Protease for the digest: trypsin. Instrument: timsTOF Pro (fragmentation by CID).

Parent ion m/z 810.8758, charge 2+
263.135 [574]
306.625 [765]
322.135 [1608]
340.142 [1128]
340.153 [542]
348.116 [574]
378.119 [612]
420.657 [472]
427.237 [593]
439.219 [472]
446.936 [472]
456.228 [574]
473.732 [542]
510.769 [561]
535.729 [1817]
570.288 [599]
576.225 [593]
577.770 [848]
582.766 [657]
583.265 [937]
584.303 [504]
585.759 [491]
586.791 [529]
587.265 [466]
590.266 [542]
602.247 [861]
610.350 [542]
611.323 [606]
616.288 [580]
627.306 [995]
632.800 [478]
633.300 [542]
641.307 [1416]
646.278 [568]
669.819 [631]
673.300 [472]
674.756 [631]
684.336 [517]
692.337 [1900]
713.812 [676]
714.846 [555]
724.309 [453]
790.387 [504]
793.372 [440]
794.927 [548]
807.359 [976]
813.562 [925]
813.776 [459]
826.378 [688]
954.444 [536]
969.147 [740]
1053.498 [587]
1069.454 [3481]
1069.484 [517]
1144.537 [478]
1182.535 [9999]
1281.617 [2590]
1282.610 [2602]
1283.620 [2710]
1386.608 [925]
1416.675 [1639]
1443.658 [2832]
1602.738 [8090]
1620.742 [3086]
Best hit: GREYSVDFDIVYGT
Match confidence: 0.90
Mods: none; Bond coverage: 6 of 13; Measured neutral mass: 1619.737 Da; Peptide ends: one end was not made by the enzyme; Residues the ladder does not order: G1-V6, Y12-T14
Marked peaks: 340.153 y3, 439.219 y4, 692.337 b6, 807.359 b7, 954.444 b8, 1069.454 b9, 1182.535 b10, 1281.617 b11, 641.307 b11^2, 322.135 y3-H2O, 582.766 b10-H2O^2, 583.265 b10-NH3^2, 632.800 b11-NH3^2, 633.300 b11-NH3^2 13C, 1282.610 b11 13C, 1283.620 b11 13C2